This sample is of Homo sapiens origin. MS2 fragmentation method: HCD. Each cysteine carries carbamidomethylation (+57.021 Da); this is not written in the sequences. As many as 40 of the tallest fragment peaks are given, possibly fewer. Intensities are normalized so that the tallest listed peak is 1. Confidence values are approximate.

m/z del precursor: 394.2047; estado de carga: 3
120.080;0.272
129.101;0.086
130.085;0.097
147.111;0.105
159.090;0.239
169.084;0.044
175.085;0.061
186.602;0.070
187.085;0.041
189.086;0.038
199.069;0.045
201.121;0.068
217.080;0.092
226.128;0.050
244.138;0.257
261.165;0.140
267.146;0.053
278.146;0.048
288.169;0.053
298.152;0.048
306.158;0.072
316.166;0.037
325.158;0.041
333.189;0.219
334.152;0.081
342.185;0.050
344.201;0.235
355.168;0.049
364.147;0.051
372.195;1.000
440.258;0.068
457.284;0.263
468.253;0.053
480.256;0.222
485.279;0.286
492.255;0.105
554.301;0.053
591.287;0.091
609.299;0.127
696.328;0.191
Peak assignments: y1 +K = 147.111, y2 +W = 333.189, y3 +F = 480.256, y4 +E = 609.299, y5 +S = 696.328, b2 +RS = 244.138, b3 +Q = 372.195, b3++ = 186.602, b4 +L = 485.279, y1-H2O = 129.101, y1-NH3 = 130.085, y2-NH3 = 316.166, y4-H2O = 591.287, b2-H2O = 226.128, b3-NH3 = 355.168, b4-NH3 = 468.253, b5-H2O = 554.301, b5-NH3++ = 278.146, a3 = 344.201, a4 = 457.284, int(SE-CO) = 189.086, int(SE-H2O) = 199.069, int(LS) = 201.121, int(SE) = 217.080, int(FW-CO) = 306.158, int(FW) = 334.152, int(SEF) = 364.147, imm. F = 120.080, imm. W = 159.090
ID: RSQLSEFWK
Confidence: high
Modified residues: none
Molecular formula: C54H81N15O15
Precursor error: -9.6 ppm
Matched intensity: 86%
Organism: Homo sapiens
Residues whose order the peaks leave open: R1-S2